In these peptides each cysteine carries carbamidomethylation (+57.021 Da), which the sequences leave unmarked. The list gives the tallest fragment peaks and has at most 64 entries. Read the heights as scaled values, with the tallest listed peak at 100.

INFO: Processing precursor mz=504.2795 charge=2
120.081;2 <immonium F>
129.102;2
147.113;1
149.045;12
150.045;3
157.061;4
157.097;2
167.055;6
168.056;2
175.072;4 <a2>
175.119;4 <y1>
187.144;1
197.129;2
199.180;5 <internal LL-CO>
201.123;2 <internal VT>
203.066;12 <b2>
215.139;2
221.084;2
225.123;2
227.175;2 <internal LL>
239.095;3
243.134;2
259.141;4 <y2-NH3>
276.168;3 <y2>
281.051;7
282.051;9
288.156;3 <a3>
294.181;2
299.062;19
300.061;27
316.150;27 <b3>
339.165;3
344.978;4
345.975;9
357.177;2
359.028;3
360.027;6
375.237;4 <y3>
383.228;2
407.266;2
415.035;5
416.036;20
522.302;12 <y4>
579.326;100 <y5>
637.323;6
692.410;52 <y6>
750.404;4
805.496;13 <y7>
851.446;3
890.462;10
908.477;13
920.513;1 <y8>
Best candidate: SDLLGFVTR - 0.99
Chemical formula: C45H74N12O14 | Precursor mass error: -0.3 ppm | Backbone bonds with an ion: 8 of 8 | Organism: Trichoplusia ni | Observed mass: 1006.544 Da | Order not shown by the fragments: none

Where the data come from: The study covers Spodoptera frugiperda and Trichoplusia ni. Sample details: strain: High Five; material: cells; extract: tryptic peptides, high pH reversed-phase prefractionated; method: MaxQuant Andromeda peak list, HCD FTMS. For digestion, trypsin was used. Multiply charged fragments may be listed at their singly charged m/z, since the data were charge-deconvoluted.